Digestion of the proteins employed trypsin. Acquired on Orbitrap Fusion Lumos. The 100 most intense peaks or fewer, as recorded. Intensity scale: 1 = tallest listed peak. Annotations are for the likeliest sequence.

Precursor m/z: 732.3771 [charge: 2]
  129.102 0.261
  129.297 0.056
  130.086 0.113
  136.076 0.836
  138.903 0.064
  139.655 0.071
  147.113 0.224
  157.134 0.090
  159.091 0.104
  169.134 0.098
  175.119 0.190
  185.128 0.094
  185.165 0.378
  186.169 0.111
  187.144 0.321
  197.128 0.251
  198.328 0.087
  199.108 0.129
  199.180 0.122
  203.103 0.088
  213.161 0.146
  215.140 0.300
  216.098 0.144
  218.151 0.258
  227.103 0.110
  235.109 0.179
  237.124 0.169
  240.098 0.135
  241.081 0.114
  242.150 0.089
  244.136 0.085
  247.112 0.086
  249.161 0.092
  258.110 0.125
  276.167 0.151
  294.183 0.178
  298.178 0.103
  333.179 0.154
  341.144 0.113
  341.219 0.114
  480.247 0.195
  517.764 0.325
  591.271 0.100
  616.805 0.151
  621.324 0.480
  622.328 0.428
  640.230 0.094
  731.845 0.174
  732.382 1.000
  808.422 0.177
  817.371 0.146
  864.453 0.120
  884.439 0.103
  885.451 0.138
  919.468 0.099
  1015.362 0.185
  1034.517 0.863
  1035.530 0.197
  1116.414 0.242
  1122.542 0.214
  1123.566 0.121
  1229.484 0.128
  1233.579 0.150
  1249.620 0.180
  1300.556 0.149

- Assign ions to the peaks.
  147.11,y_1 +K
218.15,y_2 +A
333.18,y_3 +D
480.25,y_4 +F
808.42,y_7 +NTI
1034.52,y_9 +PE
517.76,y_9^2
1249.62,y_11 +TN
215.14,b_2 +LT
129.10,y_1-18
130.09,y_1-17
197.13,b_2-18
298.18,b_3-18
187.14,a_2
341.14,NPE internal

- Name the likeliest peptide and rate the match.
  LTTNPENTIFDAK (prob. 0.99)

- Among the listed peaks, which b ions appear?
  b2.

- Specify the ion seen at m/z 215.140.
  The peak at m/z 215.140 is assigned to b_2, which represents the first 2 residues (LT), charge 1+.

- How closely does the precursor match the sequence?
  Computed m/z 732.3725, giving +6.3 ppm error.